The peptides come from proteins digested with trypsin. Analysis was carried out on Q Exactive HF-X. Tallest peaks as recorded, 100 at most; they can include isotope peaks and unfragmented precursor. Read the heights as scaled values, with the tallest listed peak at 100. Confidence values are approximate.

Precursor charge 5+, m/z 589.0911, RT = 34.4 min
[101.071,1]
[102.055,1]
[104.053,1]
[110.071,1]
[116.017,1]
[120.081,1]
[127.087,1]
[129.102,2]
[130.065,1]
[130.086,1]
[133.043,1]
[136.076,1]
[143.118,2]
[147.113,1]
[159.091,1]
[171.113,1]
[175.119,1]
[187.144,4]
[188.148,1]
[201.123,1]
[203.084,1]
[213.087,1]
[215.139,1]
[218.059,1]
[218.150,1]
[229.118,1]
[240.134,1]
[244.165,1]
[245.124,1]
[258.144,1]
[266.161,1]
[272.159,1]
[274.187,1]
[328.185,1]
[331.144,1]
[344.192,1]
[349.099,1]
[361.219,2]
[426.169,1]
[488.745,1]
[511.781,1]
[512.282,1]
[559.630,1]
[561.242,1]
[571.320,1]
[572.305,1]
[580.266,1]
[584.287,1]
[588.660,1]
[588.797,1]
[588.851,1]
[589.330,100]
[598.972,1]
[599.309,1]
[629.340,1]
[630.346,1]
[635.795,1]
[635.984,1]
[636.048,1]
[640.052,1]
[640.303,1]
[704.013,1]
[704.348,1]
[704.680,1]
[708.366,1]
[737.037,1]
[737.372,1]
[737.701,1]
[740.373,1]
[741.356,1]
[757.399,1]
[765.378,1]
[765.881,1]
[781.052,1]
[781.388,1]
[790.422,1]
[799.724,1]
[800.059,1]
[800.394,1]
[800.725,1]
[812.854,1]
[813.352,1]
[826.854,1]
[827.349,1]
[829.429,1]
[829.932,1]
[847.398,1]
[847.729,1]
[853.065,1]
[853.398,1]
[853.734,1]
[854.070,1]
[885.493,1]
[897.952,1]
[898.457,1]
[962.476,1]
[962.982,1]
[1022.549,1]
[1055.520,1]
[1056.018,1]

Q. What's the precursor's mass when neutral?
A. Neutral mass = 5 × (m/z − 1.00728) = 2940.419 Da.

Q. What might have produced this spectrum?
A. TLGLC(+57.02)GMVWEHKDGTAYHKQPWQAK (almost certain, 99%)

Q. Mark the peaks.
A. y1+ = 147.113, y2+ = 218.150, y5+ = 629.340, y6+ = 757.399, y7+ = 885.493, y8+ = 1022.549, y8++ = 511.781, y13++ = 765.378, y14++ = 829.429, y15++ = 897.952, y15+++ = 598.972, y16++ = 962.476, y17++ = 1055.520, y17+++ = 704.013, y18+++ = 737.037, y20+++ = 799.724, y21+++ = 853.065, b2+ = 215.139, b3+ = 272.159, y1-H2O+ = 129.102, y1-NH3+ = 130.086, y2-NH3+ = 201.123, y6-NH3+ = 740.373, b6-H2O+ = 584.287, a2+ = 187.144, a3+ = 244.165, int(LG-CO) = 143.118, int(LG) = 171.113, int(C(+57.02)G) = 218.059, int(HK) = 266.161, int(GLC(+57.02)) = 331.144, int(C(+57.02)GM) = 349.099, immonium Q = 101.071, immonium E = 102.055, immonium M = 104.053, immonium H = 110.071, immonium C(cam) = 133.043, immonium Y = 136.076, immonium W = 159.091, a2+ iso1 = 188.148, y8++ iso1 = 512.282, y15+++ iso1 = 599.309, y5+ iso1 = 630.346, y17+++ iso1 = 704.348, y17+++ iso2 = 704.680, y18+++ iso1 = 737.372, y18+++ iso2 = 737.701, y13++ iso1 = 765.881, y20+++ iso1 = 800.059, y20+++ iso2 = 800.394, y20+++ iso3 = 800.725, y14++ iso1 = 829.932, y21+++ iso1 = 853.398, y21+++ iso2 = 853.734, y21+++ iso3 = 854.070, y15++ iso1 = 898.457, y16++ iso1 = 962.982, y17++ iso1 = 1056.018

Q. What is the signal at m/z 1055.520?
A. At m/z 1055.520: y17++, corresponding to the last 17 residues (WEHKDGTAYHKQPWQAK), charge 2+.

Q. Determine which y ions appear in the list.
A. y1, y2, y5, y6, y7, y8, y13, y14, y15, y16, y17, y18, y20 and y21.